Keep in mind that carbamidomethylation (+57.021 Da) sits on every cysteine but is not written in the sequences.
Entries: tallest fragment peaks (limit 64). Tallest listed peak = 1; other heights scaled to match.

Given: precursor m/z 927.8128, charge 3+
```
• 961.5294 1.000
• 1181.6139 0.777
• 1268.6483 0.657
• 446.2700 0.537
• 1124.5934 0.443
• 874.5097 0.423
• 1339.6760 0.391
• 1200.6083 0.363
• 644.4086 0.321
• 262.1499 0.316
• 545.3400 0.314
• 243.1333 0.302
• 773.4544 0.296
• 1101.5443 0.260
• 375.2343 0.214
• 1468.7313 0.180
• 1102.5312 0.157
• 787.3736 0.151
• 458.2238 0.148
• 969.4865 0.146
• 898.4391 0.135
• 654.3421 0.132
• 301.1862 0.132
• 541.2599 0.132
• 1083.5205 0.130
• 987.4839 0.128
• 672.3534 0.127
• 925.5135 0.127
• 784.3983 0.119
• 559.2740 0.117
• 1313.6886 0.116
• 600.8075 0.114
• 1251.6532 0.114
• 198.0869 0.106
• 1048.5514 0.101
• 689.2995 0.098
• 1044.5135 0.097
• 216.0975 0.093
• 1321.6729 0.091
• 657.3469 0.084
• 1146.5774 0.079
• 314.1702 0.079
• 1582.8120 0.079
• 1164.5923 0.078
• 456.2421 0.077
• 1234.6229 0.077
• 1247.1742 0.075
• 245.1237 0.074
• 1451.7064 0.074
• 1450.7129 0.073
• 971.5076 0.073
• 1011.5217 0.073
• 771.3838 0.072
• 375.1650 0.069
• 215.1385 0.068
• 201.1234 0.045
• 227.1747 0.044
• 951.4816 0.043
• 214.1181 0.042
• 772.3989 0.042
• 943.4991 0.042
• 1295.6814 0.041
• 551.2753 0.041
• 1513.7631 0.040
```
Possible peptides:
1) ASGLETLDSLGGVLEASGYSTEVVALSR [0.99]
Mods: none
Formula: C119H197N31O45
Cleavages seen: 22 of 27
Neutral mass: 2780.417 Da
Marked peaks:
y(2)+	262.1499
y(3)+	375.2343
y(4)+	446.2700
y(5)+	545.3400
y(6)+	644.4086
y(7)+	773.4544
y(8)+	874.5097
y(9)+	961.5294
y(10)+	1124.5934
y(11)+	1181.6139
y(12)+	1268.6483
y(13)+	1339.6760
y(14)+	1468.7313
b(3)+	216.0975
b(5)+	458.2238
b(6)+	559.2740
b(7)+	672.3534
b(8)+	787.3736
b(10)+	987.4839
b(11)+	1044.5135
b(12)+	1101.5443
b(13)+	1200.6083
b(14)+	1313.6886
b(16)+	1513.7631
y(2)-NH3+	245.1237
y(11)-NH3+	1164.5923
y(13)-H2O+	1321.6729
y(14)-H2O+	1450.7129
y(14)-NH3+	1451.7064
b(3)-H2O+	198.0869
b(6)-H2O+	541.2599
b(7)-H2O+	654.3421
b(10)-H2O+	969.4865
b(12)-H2O+	1083.5205
b(14)-H2O+	1295.6814
b(17)-H2O+	1582.8120
internal SL	201.1234
internal GGV	214.1181
internal TL	215.1385
internal LE	243.1333
internal LEA	314.1702

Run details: Sample organism: Homo sapiens. The sample: strain: LoVo. Tandem mass spectra were obtained by HCD.